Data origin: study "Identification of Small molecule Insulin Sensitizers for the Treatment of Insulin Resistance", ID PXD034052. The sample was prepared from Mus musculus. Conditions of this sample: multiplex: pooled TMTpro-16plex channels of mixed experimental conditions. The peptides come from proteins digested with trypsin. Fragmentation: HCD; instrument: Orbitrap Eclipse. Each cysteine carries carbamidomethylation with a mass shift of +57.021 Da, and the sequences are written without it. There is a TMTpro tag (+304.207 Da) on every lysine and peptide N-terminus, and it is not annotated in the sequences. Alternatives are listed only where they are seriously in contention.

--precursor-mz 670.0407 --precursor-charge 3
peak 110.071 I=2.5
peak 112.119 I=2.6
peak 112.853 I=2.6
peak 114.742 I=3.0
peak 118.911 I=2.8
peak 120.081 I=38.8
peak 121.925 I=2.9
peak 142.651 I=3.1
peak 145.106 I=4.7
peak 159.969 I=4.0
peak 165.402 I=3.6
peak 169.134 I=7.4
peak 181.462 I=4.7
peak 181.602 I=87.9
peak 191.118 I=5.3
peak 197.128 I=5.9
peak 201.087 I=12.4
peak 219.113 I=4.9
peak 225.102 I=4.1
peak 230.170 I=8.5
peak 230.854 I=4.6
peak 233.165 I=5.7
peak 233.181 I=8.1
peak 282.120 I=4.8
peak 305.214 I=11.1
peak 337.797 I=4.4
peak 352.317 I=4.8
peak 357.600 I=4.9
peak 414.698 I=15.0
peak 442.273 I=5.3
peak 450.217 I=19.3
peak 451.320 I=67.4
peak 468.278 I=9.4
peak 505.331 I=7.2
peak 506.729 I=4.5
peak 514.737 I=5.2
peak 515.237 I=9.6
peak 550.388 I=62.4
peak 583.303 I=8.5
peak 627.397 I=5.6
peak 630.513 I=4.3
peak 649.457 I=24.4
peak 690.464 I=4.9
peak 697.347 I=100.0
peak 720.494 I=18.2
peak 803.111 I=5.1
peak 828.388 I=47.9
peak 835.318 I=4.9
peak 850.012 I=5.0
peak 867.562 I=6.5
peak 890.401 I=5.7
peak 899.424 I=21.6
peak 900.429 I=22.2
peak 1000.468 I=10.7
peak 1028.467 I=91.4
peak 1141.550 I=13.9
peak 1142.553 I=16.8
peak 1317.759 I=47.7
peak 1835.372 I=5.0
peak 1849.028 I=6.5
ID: YDNMAELFAVVK
Match confidence: 0.99
Elemental formula: C80[13C]14H148N16[15N]4O25S; Monoisotopic mass: 2007.0996 Da; Error: +0.3 ppm; Matched intensity: 63%; Backbone bonds with an ion: 11 of 11; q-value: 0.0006; From protein: Vacuolar protein sorting-associated protein 28 homolog (Vps28, Q9D1C8); Location: 36-47; Taxon: Mus musculus; Measured neutral mass: 2007.100 Da
Fragment annotation:
peak 110.071 I=2.5 ?
peak 112.119 I=2.6 ?
peak 112.853 I=2.6 ?
peak 114.742 I=3.0 ?
peak 118.911 I=2.8 ?
peak 120.081 I=38.8 imm F
peak 121.925 I=2.9 ?
peak 142.651 I=3.1 ?
peak 145.106 I=4.7 ?
peak 159.969 I=4.0 ?
peak 165.402 I=3.6 ?
peak 169.134 I=7.4 ?
peak 181.462 I=4.7 ?
peak 181.602 I=87.9 ?
peak 191.118 I=5.3 internal FA-CO
peak 197.128 I=5.9 ?
peak 201.087 I=12.4 internal AE
peak 219.113 I=4.9 internal FA
peak 225.102 I=4.1 ?
peak 230.170 I=8.5 ?
peak 230.854 I=4.6 ?
peak 233.165 I=5.7 ?
peak 233.181 I=8.1 ?
peak 282.120 I=4.8 ?
peak 305.214 I=11.1 tag ion
peak 337.797 I=4.4 ?
peak 352.317 I=4.8 ?
peak 357.600 I=4.9 ?
peak 414.698 I=15.0 ?
peak 442.273 I=5.3 ?
peak 450.217 I=19.3 ?
peak 451.320 I=67.4 y1
peak 468.278 I=9.4 b1
peak 505.331 I=7.2 ?
peak 506.729 I=4.5 ?
peak 514.737 I=5.2 ?
peak 515.237 I=9.6 ?
peak 550.388 I=62.4 y2
peak 583.303 I=8.5 b2
peak 627.397 I=5.6 ?
peak 630.513 I=4.3 ?
peak 649.457 I=24.4 y3
peak 690.464 I=4.9 ?
peak 697.347 I=100.0 b3
peak 720.494 I=18.2 y4
peak 803.111 I=5.1 ?
peak 828.388 I=47.9 b4
peak 835.318 I=4.9 ?
peak 850.012 I=5.0 ?
peak 867.562 I=6.5 y5
peak 890.401 I=5.7 ?
peak 899.424 I=21.6 b5
peak 900.429 I=22.2 b5 13C
peak 1000.468 I=10.7 a6
peak 1028.467 I=91.4 b6
peak 1141.550 I=13.9 b7
peak 1142.553 I=16.8 b7 13C
peak 1317.759 I=47.7 ?
peak 1835.372 I=5.0 ?
peak 1849.028 I=6.5 ?